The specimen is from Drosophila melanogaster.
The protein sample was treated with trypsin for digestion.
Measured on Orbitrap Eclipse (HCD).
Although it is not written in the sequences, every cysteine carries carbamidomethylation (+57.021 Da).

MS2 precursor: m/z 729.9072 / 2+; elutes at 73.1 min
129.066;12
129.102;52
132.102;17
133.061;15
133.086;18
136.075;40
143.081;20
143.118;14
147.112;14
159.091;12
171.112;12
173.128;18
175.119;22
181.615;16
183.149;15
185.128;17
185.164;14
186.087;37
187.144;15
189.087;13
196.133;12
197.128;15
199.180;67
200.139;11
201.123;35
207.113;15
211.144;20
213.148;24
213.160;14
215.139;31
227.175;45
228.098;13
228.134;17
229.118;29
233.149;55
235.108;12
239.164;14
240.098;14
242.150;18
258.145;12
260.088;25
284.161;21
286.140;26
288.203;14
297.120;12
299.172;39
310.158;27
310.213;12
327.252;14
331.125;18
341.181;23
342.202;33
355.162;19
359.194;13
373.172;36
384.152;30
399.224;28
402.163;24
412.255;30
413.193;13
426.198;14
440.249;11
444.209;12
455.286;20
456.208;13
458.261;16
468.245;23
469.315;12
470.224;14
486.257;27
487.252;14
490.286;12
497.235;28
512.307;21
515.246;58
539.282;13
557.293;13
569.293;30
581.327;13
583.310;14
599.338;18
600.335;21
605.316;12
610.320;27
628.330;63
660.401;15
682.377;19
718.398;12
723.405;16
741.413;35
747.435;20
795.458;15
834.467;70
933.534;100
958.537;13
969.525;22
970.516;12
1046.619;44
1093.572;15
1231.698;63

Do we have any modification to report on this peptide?
None.

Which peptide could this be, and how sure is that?
AASGDLIIIDLGSTL (0.99)

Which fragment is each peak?
628.33  b7
515.25  b6
233.15  y2
373.17  int(SGDL)
741.41  b8
342.20  int(DLI)
215.14  y2-H2O
384.15  b5-H2O
497.24  b6-H2O
399.22  int(GDLI)
610.32  b7-H2O
286.14  int(GDL)
260.09  int(SGD)
402.16  b5
969.53  b10
600.34  a7
143.08  b2
455.29  int(DLII)
331.13  int(ASGD)
132.10  y1
723.41  b8-H2O
487.25  a6
359.19  y4-H2O
718.40  y7
605.32  y6
490.29  y5
258.15  int(LGS)

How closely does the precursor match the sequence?
Against the calculated m/z of 729.9061, the error is +1.5 ppm.

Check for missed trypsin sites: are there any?
It has none.